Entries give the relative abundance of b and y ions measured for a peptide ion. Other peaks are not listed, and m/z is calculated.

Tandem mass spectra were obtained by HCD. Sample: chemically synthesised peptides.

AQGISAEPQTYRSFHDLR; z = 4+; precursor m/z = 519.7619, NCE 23
200.103	47	b2
257.124	13	b3
288.203	15	y2
370.208	7	b4
473.909	50	y11³⁺
516.923	4	y12³⁺
528.278	2	b6
540.602	7	y13³⁺
547.281	3	y8²⁺
569.613	50	y14³⁺
597.804	12	y9²⁺
607.308	7	y15³⁺
626.315	39	y16³⁺
657.320	3	b7
661.834	6	y10²⁺
710.360	100	y11²⁺
774.881	25	y12²⁺
810.400	24	y13²⁺
853.916	95	y14²⁺

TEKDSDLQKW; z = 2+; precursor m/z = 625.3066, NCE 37
205.097	37	y1
231.098	39	b2
333.192	100	y2
338.643	4	b6²⁺
359.193	6	b3
461.251	7	y3
474.219	34	b4
510.261	16	y8²⁺
574.335	9	y4
676.278	57	b6
689.362	4	y5
776.394	14	y6
789.362	28	b7
891.421	24	y7
917.421	17	b8
1019.516	26	y8
1148.558	3	y9

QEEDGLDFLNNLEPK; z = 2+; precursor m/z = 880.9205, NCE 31
147.113	7	y1
244.166	100	y2
258.108	26	b2
373.208	11	y3
387.151	9	b3
486.292	6	y4
502.178	4	b4
559.199	3	b5
600.335	13	y5
672.284	3	b6
714.378	30	y6
787.310	3	b7
827.462	28	y7
934.379	2	b8
974.531	34	y8
1089.557	61	y9
1202.642	9	y10
1259.663	23	y11
1374.690	15	y12
1503.733	17	y13

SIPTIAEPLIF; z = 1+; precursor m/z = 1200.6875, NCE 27
166.086	2	y1
201.123	1	b2
279.170	21	y2
298.176	2	b3
392.254	2	y3
489.307	100	y4
583.345	12	b6
618.350	13	y5
689.387	3	y6
712.388	20	b7
809.440	5	b8
922.524	13	b9
1000.571	30	y9
1035.609	9	b10

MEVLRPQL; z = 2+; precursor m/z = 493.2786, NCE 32
132.102	9	y1
260.160	1	y2
261.090	50	b2
357.213	15	y3
360.159	7	b3
513.314	19	y4
626.398	50	y5
629.344	7	b5
725.467	100	y6
854.509	54	y7

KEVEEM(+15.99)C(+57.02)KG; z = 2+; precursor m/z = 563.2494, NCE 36
204.134	72	y2
258.145	56	b2
357.213	28	b3
364.165	89	y3
486.256	28	b4
511.200	39	y4
640.243	44	y5
769.286	56	y6
868.354	100	y7
997.396	61	y8

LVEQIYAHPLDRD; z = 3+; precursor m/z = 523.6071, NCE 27
134.045	10	y1
213.160	32	b2
290.146	5	y2
308.158	5	y5²⁺
342.202	4	b3
376.688	6	y6²⁺
412.206	6	y7²⁺
470.261	3	b4
493.738	19	y8²⁺
518.257	7	y4
550.280	16	y9²⁺
614.309	11	y10²⁺
615.310	40	y5
678.831	100	y11²⁺
728.365	25	y12²⁺
752.369	12	y6
823.406	8	y7
986.469	10	y8
1099.553	4	y9

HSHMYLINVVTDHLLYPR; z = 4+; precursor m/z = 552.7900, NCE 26
175.119	8	y1
247.102	3	b4²⁺
272.172	10	y2
328.634	37	b5²⁺
362.157	10	b3
385.176	63	b6²⁺
399.735	7	y6²⁺
435.235	12	y3
441.718	17	b7²⁺
457.248	3	y7²⁺
493.198	17	b4
498.740	29	b8²⁺
507.772	19	y8²⁺
516.586	3	b13³⁺
557.306	63	y9²⁺
606.840	31	y10²⁺
616.334	3	y15³⁺
656.261	29	b5
661.403	14	y5
663.862	100	y11²⁺
720.404	61	y12²⁺
769.345	42	b6
776.946	22	y13²⁺
798.462	3	y6
858.478	8	y14²⁺
882.429	8	b7
913.489	3	y7
996.472	3	b8
1014.537	12	y8
1113.605	7	y9

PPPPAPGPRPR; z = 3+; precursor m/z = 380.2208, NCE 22
195.113	8	b2
340.204	2	y6²⁺
375.722	1	y7²⁺
424.248	21	y8²⁺
460.255	1	b5
472.775	100	y9²⁺
521.301	52	y10²⁺